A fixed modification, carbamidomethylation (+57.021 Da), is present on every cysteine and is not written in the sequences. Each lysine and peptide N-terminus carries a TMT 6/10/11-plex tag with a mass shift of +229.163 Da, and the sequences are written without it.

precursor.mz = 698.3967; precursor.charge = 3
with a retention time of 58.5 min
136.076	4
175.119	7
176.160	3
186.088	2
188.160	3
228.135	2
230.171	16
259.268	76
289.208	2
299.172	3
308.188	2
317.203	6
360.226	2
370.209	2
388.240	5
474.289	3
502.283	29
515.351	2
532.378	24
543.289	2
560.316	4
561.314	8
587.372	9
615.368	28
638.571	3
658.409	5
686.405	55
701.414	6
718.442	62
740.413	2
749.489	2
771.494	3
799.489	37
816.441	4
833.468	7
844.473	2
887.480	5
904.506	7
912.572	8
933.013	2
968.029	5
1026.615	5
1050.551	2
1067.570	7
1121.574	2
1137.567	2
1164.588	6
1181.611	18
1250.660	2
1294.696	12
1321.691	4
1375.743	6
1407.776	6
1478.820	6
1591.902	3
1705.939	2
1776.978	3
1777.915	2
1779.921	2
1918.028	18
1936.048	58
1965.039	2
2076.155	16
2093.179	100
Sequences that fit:
- SANIALINYADGEKR, very high, 99%
Formula: C86[13C]8H155N23[15N]2O28
Error: +0.0 ppm
Matched intensity: 70%
Bond coverage: 13 of 14
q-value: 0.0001
Protein: Large ribosomal subunit protein uL2 (rplB, P42919)
Location: 88-102
Organism: Bacillus subtilis
Measured neutral mass: 2092.168 Da
Peaks accounted for: parent 2093.179, y4 718.442, b5 686.405, b6 799.489, b3 502.283, b4 615.368, y2 532.378, y8 1181.611, intact tag 230.171, y9 1294.696, a4 587.372, b7 912.572, y5 833.468, y6 904.506, y1 175.119, y7 1067.570, y8-NH3 1164.588, b1 317.203, y10 1407.776, y4-NH3 701.414, y11 1478.820, b11 1375.743, y6-NH3 887.480, b8 1026.615, a5 658.409, b2 388.240, immonium Y 136.076, y5-NH3 816.441, internal ANI 299.172, a6 771.494, y12 1591.902, a3 474.289, y14 1776.978, y2-NH3 515.351, a1 289.208, y7-NH3 1050.551, internal NI 228.135, internal AN 186.088, y13 1705.939, y13-H2O++ 844.473, internal ANIA 370.209

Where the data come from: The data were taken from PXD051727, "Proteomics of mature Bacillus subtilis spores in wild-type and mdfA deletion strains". This one is from Bacillus subtilis PY79. Experimental condition: strain: PY79; material: mature spores; extract: high pH reversed-phase peptide fraction; fraction: 5. Enzyme: trypsin. Instrument = Orbitrap Fusion.